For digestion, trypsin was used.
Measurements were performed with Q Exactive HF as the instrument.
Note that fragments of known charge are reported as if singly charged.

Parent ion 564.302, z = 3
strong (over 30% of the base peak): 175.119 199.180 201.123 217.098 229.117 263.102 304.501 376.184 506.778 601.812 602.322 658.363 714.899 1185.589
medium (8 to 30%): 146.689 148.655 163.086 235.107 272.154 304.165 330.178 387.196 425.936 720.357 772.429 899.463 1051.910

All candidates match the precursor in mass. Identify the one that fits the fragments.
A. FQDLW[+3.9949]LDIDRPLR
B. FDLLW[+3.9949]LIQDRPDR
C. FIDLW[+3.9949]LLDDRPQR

(B)
Ion types: b and y; matched: 2 for A, 11 for B and 7 for C.

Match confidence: 90%
Labelled peaks:
y1	175.119
internal DL-CO	201.123
internal DL	229.117
a2	235.107
b2	263.102
y4^2+	272.154
internal LW[+3.9949]	304.165
b3	376.184
y3	387.196
y8^2+	506.778
y9^2+	601.812
y10^2+	658.363
y11^2+	714.899
y12^2+	772.429
y7	899.463
y9-NH3	1185.589